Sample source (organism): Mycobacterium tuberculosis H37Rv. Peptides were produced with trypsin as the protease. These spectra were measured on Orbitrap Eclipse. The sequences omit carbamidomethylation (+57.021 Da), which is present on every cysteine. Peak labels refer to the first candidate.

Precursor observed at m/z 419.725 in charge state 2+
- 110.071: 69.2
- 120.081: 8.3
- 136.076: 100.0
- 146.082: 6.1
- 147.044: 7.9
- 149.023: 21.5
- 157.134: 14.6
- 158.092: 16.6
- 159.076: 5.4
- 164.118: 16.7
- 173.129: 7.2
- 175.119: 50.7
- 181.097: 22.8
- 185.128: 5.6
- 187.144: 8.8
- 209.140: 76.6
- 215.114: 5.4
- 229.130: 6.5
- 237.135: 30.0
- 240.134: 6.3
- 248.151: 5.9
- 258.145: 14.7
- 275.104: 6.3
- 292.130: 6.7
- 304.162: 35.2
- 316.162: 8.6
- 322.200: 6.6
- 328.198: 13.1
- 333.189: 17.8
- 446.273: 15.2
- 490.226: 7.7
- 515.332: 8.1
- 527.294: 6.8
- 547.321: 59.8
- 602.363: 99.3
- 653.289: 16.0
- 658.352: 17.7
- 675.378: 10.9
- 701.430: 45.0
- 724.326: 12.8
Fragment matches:
- 175.119: y1+
- 333.189: y3+
- 446.273: y4+
- 547.321: y5+
- 675.378: y6+
- 292.130: b2+
- 158.092: y1-NH3+
- 229.130: y2-NH3+
- 316.162: y3-NH3+
- 658.352: y6-NH3+
- 275.104: b2-NH3+
- 136.076: imm Y
Top candidate: YQTLSAR
Estimated probability: 99%
Modifications: none; Molecular formula: C36H59N11O12; Monoisotopic mass: 837.4345 Da; Share of listed intensity explained: 35%; Bond coverage: 5 of 6; Source protein: Ribonuclease VapC13 (vapC13, P9WFA1); Protein positions: 92-98; Measured neutral mass: 837.435 Da